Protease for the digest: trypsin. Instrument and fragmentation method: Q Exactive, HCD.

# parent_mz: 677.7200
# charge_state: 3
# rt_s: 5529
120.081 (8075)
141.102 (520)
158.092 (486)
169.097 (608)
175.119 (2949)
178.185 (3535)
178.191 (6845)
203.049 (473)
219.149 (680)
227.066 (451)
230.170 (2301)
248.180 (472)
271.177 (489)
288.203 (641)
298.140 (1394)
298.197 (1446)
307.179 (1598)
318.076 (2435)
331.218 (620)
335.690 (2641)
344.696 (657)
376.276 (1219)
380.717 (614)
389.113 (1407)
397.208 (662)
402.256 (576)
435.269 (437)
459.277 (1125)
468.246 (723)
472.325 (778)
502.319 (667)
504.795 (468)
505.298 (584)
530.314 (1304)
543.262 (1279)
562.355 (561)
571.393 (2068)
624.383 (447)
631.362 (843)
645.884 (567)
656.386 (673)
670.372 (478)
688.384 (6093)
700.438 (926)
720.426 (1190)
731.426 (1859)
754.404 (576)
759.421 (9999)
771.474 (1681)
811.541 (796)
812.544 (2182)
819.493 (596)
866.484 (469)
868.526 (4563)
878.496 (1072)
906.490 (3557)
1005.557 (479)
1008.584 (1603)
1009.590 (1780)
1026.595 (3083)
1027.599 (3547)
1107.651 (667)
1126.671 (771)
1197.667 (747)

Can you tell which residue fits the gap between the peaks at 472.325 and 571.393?
The step is 99.068; valine (V) has residue mass 99.068 and matches it.

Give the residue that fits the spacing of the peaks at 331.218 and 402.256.
The peaks are 71.038 apart, matching alanine (A) with residue mass 71.037.

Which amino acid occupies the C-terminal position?
Arginine, symbol R.

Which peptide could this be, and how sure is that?
[TMT6plex]-TAGATGAFVGTPAEVALIR
Estimated confidence: firm

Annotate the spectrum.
{"120.081": "F immonium", "141.102": "int(PA-CO)", "158.092": "y1-NH3", "169.097": "int(PA)", "175.119": "y1", "230.170": "cleaved tag", "271.177": "y2-NH3", "288.203": "y2", "298.140": "int(PAE)", "331.218": "b1", "397.208": "int(PAEV)", "402.256": "b2", "459.277": "b3", "468.246": "int(PAEVA)", "472.325": "y4", "502.319": "a4", "504.795": "y10-H2O(2+)", "505.298": "y10-H2O(2+) M+1", "530.314": "b4", "571.393": "y5", "631.362": "b5", "670.372": "b6-H2O", "688.384": "b6", "700.438": "y6", "731.426": "a7", "759.421": "b7", "771.474": "y7", "868.526": "y8", "878.496": "a8", "906.490": "b8", "1005.557": "b9", "1008.584": "y10-H2O", "1009.590": "y10-H2O M+1", "1026.595": "y10", "1027.599": "y10 M+1", "1107.651": "y11-H2O"}

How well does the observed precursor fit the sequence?
That is an error of +0.9 ppm, since the calculated m/z is 677.7194.

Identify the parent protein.
Mitochondrial 2-oxoglutarate/malate carrier protein (SLC25A11, Q02978), residues 128 to 146.

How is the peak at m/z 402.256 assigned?
At m/z 402.256 the ion is b2, which denotes the first 2 residues (TA), charge 1+.